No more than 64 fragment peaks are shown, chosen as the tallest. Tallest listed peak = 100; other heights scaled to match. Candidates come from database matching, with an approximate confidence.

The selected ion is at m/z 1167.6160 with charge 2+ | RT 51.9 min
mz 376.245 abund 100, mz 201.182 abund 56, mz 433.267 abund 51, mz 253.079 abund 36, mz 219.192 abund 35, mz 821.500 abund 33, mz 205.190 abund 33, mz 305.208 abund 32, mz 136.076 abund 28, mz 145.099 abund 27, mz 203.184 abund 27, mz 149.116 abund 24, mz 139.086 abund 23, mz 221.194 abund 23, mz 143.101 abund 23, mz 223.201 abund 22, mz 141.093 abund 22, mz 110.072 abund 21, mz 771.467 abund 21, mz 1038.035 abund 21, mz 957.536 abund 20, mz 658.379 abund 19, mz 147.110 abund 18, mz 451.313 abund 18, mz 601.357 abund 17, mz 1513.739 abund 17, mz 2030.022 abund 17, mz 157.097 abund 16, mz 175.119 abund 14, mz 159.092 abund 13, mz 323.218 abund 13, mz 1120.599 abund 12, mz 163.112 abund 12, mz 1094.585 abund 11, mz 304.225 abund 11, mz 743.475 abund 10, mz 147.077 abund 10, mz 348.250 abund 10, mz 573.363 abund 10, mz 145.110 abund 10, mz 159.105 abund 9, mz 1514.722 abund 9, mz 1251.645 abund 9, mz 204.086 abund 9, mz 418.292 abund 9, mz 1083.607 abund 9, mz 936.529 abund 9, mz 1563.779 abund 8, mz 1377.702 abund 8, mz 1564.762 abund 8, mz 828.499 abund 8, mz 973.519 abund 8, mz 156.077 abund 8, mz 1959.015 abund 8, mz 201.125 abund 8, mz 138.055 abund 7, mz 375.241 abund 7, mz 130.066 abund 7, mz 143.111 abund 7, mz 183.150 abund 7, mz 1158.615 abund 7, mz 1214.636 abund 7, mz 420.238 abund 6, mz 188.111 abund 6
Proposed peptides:
#1 [iTRAQ8plex]-AGPAGLGEYMFDK[iTRAQ8plex]ELQ - almost certain
PTMs: an iTRAQ 8-plex tag on the N-terminus and an iTRAQ 8-plex tag on K13
Molecular formula: C91[13C]14H164N24[15N]2O31S
Share of listed intensity explained: 42%
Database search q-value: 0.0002
Precursor neutral mass: 2333.217 Da
Order taken from the database: P3-A4
Assigned peaks: 147.077 y1, 821.500 y4, 936.529 y5, 1083.607 y6, 1214.636 y7, 1377.702 y8, 1563.779 y10, 1959.015 y15, 376.245 b1, 433.267 b2, 601.357 b4, 658.379 b5, 771.467 b6, 828.499 b7, 957.536 b8, 1120.599 b9, 1251.645 b10, 1513.739 b12, 973.519 b13++, 1038.035 b14++, 1094.585 b15++, 348.250 a1, 573.363 a4, 743.475 a6, 1158.615 precursor-H2O++, 136.076 Y immonium

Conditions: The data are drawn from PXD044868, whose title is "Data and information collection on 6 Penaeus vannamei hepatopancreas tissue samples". Species of origin: Penaeus vannamei. Sample conditions: material: hepatopancreas; treatment: white spot syndrome virus infection; time: 12 h post infection. Protease used: trypsin. The experiment used Q Exactive HF as its mass spectrometer.